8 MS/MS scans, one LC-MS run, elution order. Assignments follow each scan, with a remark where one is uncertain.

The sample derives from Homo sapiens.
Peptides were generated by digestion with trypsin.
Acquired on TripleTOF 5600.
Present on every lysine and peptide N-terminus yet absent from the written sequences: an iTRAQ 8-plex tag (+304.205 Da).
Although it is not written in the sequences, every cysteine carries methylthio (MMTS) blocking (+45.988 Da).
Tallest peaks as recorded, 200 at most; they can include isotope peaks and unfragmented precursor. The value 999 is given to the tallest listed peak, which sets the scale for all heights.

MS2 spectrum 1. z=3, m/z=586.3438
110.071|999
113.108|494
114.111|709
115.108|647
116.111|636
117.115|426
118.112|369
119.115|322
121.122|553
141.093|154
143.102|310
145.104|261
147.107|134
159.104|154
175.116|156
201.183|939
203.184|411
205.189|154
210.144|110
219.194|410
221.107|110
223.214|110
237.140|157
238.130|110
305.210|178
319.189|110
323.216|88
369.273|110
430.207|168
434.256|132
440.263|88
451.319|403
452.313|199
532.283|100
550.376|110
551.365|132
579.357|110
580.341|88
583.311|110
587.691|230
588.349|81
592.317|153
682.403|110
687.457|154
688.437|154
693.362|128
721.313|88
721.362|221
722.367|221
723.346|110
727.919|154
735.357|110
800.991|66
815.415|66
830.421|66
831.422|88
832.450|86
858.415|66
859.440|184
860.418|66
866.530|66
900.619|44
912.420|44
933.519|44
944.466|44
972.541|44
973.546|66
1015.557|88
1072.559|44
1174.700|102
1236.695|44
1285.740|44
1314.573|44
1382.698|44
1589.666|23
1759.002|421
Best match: ETGEHLVHVK, probability 0.99
Fragment ions: {"110.071": "imm(H)", "113.108": "tag reporter", "114.111": "tag reporter", "115.108": "tag reporter", "116.111": "tag reporter", "117.115": "tag reporter", "118.112": "tag reporter", "119.115": "tag reporter", "121.122": "tag reporter", "305.210": "cleaved tag", "434.256": "b1", "451.319": "y1", "550.376": "y2", "580.341": "precursor-H2O^3+", "592.317": "b3", "687.457": "y3", "693.362": "a4", "721.362": "b4", "830.421": "a5", "858.415": "b5"}

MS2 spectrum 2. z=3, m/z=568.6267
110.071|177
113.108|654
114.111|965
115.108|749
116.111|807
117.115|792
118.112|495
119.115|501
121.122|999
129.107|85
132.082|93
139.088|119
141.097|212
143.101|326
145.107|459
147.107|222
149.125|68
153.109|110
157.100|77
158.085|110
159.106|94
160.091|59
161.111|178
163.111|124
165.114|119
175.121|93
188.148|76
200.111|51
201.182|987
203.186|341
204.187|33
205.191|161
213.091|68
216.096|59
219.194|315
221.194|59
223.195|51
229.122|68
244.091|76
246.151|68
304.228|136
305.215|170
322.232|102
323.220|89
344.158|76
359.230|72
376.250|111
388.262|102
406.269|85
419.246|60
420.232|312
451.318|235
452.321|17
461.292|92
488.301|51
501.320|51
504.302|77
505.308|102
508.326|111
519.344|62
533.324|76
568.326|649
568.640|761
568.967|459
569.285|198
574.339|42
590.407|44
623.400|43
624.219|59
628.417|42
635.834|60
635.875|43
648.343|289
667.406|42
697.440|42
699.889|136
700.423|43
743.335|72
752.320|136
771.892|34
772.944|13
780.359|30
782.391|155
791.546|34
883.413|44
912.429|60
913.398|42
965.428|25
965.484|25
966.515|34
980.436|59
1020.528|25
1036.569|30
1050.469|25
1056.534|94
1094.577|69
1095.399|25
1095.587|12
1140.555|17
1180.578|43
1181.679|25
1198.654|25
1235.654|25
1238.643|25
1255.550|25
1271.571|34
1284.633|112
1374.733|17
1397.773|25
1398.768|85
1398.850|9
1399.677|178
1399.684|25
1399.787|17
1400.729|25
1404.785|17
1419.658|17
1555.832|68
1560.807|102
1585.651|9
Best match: DLDQCRDGK, probability 0.80
Fragment ions: {"113.108": "tag reporter", "114.111": "tag reporter", "115.108": "tag reporter", "116.111": "tag reporter", "117.115": "tag reporter", "118.112": "tag reporter", "119.115": "tag reporter", "121.122": "tag reporter", "305.215": "cleaved tag", "420.232": "b1", "451.318": "y1", "452.321": "y1 isotope", "533.324": "b2", "648.343": "b3", "1056.534": "y6", "1284.633": "y8"}

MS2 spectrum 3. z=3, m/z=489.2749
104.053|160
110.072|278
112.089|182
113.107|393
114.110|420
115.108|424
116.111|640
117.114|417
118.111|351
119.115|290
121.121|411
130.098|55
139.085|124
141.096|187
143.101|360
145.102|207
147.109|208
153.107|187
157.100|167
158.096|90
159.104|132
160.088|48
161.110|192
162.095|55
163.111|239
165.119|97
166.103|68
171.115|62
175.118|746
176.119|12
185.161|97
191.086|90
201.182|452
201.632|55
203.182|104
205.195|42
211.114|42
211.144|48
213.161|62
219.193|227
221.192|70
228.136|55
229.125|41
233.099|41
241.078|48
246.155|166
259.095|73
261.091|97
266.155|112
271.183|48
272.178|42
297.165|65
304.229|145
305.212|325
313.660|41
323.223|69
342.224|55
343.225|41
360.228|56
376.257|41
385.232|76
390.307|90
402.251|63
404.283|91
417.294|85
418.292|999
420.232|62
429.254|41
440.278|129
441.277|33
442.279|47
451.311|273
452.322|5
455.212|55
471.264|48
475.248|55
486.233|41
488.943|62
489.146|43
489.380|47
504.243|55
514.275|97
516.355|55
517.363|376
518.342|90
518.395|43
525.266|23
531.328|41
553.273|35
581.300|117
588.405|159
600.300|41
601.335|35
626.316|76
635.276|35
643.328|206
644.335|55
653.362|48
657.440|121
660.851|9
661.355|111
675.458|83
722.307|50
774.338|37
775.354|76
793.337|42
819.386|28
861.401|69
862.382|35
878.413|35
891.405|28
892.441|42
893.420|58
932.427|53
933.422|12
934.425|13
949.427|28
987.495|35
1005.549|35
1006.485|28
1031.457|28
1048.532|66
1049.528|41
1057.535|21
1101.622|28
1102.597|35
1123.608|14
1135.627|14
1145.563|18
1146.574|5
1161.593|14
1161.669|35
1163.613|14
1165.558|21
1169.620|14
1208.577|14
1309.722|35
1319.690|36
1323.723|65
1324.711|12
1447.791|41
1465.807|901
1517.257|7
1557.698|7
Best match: LVASMEEARR, probability 0.98
Fragment ions: {"104.053": "imm(M)", "113.107": "tag reporter", "114.110": "tag reporter", "115.108": "tag reporter", "116.111": "tag reporter", "117.114": "tag reporter", "118.111": "tag reporter", "119.115": "tag reporter", "121.121": "tag reporter", "175.118": "y1", "201.632": "y3^2+", "266.155": "y4^2+", "305.212": "cleaved tag", "385.232": "y3-NH3", "390.307": "a1", "402.251": "y3", "418.292": "b1", "486.233": "int EEAR", "514.275": "y4-NH3", "517.363": "b2", "588.405": "b3", "643.328": "y5-NH3", "644.335": "y5-NH3 isotope", "861.401": "y7-NH3", "878.413": "y7", "932.427": "y8-NH3", "933.422": "y8-NH3 isotope", "934.425": "y8-NH3 2nd isotope", "1048.532": "y9", "1049.528": "y9 isotope", "1465.807": "precursor"}

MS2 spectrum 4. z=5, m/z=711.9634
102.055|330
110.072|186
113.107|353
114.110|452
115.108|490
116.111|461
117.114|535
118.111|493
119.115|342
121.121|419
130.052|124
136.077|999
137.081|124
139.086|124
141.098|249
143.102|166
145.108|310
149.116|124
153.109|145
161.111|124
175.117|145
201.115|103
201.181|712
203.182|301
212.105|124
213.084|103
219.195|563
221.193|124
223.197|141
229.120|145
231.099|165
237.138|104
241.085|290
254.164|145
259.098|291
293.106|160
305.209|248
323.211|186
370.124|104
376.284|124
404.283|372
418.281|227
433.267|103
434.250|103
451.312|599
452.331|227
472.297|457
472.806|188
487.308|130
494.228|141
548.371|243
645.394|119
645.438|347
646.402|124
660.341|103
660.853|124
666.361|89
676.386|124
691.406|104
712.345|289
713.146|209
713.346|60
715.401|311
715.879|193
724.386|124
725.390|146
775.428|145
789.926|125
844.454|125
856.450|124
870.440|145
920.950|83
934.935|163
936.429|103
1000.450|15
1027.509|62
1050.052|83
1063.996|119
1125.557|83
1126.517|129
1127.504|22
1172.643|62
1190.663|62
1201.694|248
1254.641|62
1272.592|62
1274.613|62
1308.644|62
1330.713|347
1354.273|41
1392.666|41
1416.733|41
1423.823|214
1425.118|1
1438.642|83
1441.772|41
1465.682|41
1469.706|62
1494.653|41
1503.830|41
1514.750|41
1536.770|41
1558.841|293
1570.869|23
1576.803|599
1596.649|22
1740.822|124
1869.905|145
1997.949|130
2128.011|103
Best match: VTEGTIREEQEYEEEVEEEPRPAAK, probability 0.99
Fragment ions: {"102.055": "imm(E)", "113.107": "tag reporter", "114.110": "tag reporter", "115.108": "tag reporter", "116.111": "tag reporter", "117.114": "tag reporter", "118.111": "tag reporter", "119.115": "tag reporter", "121.121": "tag reporter", "136.077": "imm(Y)", "137.081": "imm(Y) isotope", "305.209": "cleaved tag", "376.284": "a1", "404.283": "b1", "451.312": "y1", "472.297": "y6^2+", "487.308": "b2-H2O", "691.406": "b4", "715.401": "y10^2+", "715.879": "b10-NH3^2+", "724.386": "b10^2+", "844.454": "y12^2+", "870.440": "b12^2+", "1063.996": "b15^2+", "1172.643": "b8-H2O", "1190.663": "b8", "1201.694": "y8", "1330.713": "y9", "1558.841": "y11", "1576.803": "b11", "1997.949": "b14"}

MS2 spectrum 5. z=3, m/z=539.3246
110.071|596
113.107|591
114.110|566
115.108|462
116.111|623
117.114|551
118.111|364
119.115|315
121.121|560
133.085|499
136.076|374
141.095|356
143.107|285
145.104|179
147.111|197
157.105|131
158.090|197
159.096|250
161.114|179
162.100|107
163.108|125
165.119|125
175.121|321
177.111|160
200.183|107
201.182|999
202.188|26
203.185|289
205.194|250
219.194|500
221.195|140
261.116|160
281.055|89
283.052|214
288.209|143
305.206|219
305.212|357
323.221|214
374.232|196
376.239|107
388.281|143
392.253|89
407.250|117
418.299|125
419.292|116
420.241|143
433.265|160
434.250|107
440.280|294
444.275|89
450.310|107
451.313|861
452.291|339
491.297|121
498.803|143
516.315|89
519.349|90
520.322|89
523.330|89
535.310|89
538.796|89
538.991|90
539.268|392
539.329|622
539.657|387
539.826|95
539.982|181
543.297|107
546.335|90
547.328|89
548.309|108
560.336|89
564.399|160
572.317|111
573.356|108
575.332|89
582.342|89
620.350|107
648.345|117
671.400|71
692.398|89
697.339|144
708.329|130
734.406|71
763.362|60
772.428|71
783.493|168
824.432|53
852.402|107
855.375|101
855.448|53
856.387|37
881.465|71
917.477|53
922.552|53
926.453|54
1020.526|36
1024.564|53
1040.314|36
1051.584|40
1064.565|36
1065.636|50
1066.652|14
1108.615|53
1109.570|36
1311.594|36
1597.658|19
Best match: SVEGRPLWVLR, probability 0.90
Fragment ions: {"113.107": "tag reporter", "114.110": "tag reporter", "115.108": "tag reporter", "116.111": "tag reporter", "117.114": "tag reporter", "118.111": "tag reporter", "119.115": "tag reporter", "121.121": "tag reporter", "158.090": "y1-NH3", "159.096": "imm(W)", "175.121": "y1", "288.209": "y2", "392.253": "b1", "498.803": "y8^2+", "539.329": "precursor^3+", "573.356": "y4", "620.350": "b3", "783.493": "y6", "922.552": "y7-NH3", "1108.615": "y9-NH3"}

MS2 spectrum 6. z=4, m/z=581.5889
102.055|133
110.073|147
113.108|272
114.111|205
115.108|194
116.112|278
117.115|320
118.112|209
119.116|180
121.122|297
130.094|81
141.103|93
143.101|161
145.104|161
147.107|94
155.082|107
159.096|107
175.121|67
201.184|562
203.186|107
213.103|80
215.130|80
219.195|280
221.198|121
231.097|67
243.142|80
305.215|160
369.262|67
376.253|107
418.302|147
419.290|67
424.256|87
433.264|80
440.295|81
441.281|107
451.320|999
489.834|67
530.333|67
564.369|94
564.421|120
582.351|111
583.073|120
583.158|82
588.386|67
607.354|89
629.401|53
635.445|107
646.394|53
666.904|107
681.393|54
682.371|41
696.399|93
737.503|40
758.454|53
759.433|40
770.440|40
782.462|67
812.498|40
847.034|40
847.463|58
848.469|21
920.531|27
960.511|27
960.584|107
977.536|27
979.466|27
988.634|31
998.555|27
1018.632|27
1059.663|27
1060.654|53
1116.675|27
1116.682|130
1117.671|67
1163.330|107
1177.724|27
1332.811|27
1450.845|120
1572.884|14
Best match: GRELSLVGPFPGLNMK, probability 0.99
Fragment ions: {"102.055": "imm(E)", "113.108": "tag reporter", "114.111": "tag reporter", "115.108": "tag reporter", "116.112": "tag reporter", "117.115": "tag reporter", "118.112": "tag reporter", "119.116": "tag reporter", "121.122": "tag reporter", "305.215": "cleaved tag", "424.256": "b5^2+", "451.320": "y1", "530.333": "b7^2+", "607.354": "b9^2+", "696.399": "y3", "782.462": "y12^2+", "960.584": "b6", "1059.663": "b7", "1116.675": "b8"}

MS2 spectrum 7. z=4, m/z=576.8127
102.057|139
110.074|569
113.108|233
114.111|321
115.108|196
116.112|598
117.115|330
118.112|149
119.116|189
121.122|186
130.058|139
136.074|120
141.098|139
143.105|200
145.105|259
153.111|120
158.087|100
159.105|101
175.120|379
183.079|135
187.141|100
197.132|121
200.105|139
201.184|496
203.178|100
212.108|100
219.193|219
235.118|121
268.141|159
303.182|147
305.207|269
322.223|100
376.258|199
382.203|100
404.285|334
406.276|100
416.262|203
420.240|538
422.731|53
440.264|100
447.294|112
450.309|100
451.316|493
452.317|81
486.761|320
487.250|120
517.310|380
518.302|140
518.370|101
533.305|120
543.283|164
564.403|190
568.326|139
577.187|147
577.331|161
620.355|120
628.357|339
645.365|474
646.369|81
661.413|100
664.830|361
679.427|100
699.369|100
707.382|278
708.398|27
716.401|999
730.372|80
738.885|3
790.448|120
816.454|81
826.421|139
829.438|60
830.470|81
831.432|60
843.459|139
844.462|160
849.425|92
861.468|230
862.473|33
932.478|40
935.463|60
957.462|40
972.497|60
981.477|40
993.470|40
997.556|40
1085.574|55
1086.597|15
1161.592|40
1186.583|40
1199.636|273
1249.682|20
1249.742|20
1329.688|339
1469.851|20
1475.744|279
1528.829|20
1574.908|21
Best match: DLSSHQLNEFLAQTLQR, probability 0.99
Fragment ions: {"113.108": "tag reporter", "114.111": "tag reporter", "115.108": "tag reporter", "116.112": "tag reporter", "117.115": "tag reporter", "118.112": "tag reporter", "119.116": "tag reporter", "121.122": "tag reporter", "175.120": "y1", "303.182": "y2", "416.262": "y3", "420.240": "b1", "422.731": "b5^2+", "486.761": "b6^2+", "517.310": "y4", "620.355": "b3", "645.365": "y5", "646.369": "y5 isotope", "664.830": "b9^2+", "699.369": "y6-NH3", "707.382": "b4", "716.401": "y6", "816.454": "a5", "826.421": "b5-H2O", "844.462": "b5", "972.497": "b6", "1085.574": "b7", "1199.636": "b8", "1475.744": "b10"}

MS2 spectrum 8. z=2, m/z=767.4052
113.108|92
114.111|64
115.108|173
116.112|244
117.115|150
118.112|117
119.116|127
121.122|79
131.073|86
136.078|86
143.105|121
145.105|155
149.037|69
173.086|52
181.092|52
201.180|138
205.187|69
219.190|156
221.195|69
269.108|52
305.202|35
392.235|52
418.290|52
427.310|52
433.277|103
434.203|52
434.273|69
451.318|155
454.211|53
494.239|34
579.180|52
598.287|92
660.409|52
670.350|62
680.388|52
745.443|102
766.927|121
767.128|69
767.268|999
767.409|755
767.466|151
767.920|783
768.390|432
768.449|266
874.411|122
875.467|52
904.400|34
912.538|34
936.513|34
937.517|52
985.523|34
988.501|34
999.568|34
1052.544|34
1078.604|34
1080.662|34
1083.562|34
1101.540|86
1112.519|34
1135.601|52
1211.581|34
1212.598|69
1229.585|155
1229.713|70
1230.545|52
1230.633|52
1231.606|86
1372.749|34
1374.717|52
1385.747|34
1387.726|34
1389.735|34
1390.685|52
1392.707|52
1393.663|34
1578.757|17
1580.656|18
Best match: QNIFEFFER, probability 0.95
Fragment ions: {"113.108": "tag reporter", "114.111": "tag reporter", "115.108": "tag reporter", "116.112": "tag reporter", "117.115": "tag reporter", "118.112": "tag reporter", "119.116": "tag reporter", "121.122": "tag reporter", "433.277": "b1", "434.203": "y3-NH3", "598.287": "y4", "660.409": "b3", "767.409": "precursor^2+", "874.411": "y6", "936.513": "b5", "1083.562": "b6", "1101.540": "y8", "1230.633": "b7"}